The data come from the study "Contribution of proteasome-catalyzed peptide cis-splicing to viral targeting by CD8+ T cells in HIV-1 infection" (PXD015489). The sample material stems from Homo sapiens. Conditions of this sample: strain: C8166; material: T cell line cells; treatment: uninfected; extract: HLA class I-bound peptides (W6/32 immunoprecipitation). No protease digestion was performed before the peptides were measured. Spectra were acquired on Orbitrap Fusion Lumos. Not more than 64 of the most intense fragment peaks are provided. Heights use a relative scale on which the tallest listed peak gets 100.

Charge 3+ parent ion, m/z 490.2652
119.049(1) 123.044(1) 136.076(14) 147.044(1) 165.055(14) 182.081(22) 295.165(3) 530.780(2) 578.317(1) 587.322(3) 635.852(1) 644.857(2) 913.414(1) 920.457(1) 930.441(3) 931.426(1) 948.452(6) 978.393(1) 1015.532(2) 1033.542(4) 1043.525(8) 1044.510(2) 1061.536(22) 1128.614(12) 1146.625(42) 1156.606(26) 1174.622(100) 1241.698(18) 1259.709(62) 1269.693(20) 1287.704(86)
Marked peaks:
| m/z | ion |
|---|---|
| 1174.622 | b9 |
| 1287.704 | b10 |
| 1259.709 | a10 |
| 1146.625 | a9 |
| 1156.606 | b9-H2O |
| 182.081 | y1 |
| 1061.536 | b8 |
| 1269.693 | b10-H2O |
| 136.076 | imm. Y |
| 1043.525 | b8-H2O |
| 948.452 | b7 |
| 1033.542 | a8 |
| 930.441 | b7-H2O |
| 295.165 | y2 |
| 1044.510 | b8-NH3 |
| 920.457 | a7 |
| 931.426 | b7-NH3 |
Top hit: ETERFRELLLY 90%
PTMs: none
Precursor error: +1.1 ppm
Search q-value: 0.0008
Species: Homo sapiens
Observed mass: 1467.774 Da
Order not fixed by the main ion series: E1-E7